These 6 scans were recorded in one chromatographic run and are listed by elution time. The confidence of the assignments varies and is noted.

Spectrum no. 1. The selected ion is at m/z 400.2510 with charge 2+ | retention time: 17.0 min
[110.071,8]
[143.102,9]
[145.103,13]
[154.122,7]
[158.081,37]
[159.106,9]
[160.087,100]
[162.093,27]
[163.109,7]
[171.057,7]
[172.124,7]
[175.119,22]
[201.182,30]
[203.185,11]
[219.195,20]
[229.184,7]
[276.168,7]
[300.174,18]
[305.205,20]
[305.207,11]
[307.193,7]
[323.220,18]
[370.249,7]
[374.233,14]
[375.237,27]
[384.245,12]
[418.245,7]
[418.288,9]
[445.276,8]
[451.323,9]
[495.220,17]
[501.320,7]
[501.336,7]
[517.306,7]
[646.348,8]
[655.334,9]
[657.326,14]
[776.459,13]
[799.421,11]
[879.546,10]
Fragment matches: nothing assigned
Possible peptides: unassigned

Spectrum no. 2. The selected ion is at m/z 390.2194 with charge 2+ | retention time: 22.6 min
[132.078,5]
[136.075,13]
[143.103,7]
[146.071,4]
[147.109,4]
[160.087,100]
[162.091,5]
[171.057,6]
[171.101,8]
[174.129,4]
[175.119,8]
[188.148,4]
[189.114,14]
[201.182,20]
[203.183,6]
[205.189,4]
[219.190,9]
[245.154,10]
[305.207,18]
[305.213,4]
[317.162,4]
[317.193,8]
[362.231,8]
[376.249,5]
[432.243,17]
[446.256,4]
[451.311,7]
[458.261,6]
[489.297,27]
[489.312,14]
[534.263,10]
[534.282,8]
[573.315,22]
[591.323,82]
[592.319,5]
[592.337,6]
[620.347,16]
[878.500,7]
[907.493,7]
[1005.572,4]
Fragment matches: nothing assigned
Possible peptides: unknown

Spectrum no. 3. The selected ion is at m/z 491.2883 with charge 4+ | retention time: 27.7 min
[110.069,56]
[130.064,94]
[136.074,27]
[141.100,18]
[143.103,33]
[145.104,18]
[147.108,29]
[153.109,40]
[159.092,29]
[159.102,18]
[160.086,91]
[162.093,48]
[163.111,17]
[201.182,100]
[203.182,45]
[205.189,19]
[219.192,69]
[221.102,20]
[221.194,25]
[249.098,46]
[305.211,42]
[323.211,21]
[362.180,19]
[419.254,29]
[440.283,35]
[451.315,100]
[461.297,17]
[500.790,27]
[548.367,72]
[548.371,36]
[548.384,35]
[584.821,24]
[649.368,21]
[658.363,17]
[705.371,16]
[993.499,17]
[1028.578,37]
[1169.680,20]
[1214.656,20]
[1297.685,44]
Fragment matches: 451.32 -> y1 | 1297.69 -> b8-18 | 305.21 -> tag ion | 1028.58 -> b6 | 548.37 -> y2 | 159.09 -> imm W | 419.25 -> b1 | 1214.66 -> b7 | 658.36 -> b8^2
Possible peptides:
  (+304.21)-NIRPNEWTVPK(+304.21) (confidence 0.90)
PTMs: an iTRAQ 8-plex tag on the N-terminus and an iTRAQ 8-plex tag on K11; Elemental formula: C75[13C]14H144N24[15N]2O23; Precursor mass error: -3.4 ppm; Share of listed intensity explained: 24%; Protein: D-glucuronyl C5-epimerase (Glce, Q9EPS3); Order not fixed by the main ion series: I2-E6

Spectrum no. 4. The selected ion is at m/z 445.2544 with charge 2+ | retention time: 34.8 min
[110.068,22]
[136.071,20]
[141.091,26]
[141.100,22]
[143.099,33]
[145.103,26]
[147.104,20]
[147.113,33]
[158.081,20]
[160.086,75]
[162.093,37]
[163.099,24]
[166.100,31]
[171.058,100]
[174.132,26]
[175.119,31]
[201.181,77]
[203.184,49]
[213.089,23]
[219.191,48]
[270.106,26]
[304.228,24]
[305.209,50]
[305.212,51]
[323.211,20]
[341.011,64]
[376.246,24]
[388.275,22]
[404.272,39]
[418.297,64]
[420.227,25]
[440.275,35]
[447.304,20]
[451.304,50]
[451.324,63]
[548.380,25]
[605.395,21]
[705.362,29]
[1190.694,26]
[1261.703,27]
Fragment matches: nothing assigned
Possible peptides: unassigned

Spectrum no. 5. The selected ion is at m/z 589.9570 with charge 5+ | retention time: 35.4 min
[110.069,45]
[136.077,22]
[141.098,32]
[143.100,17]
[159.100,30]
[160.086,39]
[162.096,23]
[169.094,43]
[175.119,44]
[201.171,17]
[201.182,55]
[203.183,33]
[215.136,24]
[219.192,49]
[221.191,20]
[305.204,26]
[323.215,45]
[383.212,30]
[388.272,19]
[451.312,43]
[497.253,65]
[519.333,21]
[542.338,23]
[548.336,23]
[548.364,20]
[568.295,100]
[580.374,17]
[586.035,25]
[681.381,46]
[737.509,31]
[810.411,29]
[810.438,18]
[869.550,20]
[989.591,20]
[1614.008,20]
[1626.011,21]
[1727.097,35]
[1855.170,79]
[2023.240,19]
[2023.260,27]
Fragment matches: nothing assigned
Possible peptides: no confident match

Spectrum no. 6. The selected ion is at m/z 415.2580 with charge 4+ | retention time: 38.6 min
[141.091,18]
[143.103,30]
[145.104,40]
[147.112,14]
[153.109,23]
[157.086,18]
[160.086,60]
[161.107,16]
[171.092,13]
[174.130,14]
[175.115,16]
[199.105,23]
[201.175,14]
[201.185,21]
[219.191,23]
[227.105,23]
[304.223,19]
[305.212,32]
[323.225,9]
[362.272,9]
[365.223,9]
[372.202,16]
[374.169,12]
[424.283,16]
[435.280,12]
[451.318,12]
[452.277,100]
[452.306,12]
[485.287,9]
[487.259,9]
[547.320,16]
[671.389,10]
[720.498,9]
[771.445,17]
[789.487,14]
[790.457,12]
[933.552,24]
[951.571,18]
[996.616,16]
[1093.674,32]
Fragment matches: 452.28 -> b1 | 305.21 -> tag ion | 1093.67 -> y6 | 424.28 -> a1 | 996.62 -> y5 | 374.17 -> internal PEF | 451.32 -> y1 | 720.50 -> y3 | 365.22 -> y6^3
Possible peptides:
  (+304.21)-FIPEFIRK(+304.21) (confidence 0.45)

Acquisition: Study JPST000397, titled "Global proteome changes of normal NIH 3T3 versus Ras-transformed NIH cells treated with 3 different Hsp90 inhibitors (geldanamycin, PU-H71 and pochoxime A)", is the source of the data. The sample was prepared from Mus musculus. Sample conditions: material: cultured fibroblast cells; time: 24 h treatment; medium: DMEM with 10% fetal bovine serum; mixed in run: normal NIH-3T3 and Ras-transformed NIH-3T3 cells treated with vehicle (DMSO), geldanamycin, PU-H71 or pochoxime A. Peptides were produced with trypsin as the protease. The instrument used was TripleTOF 5600.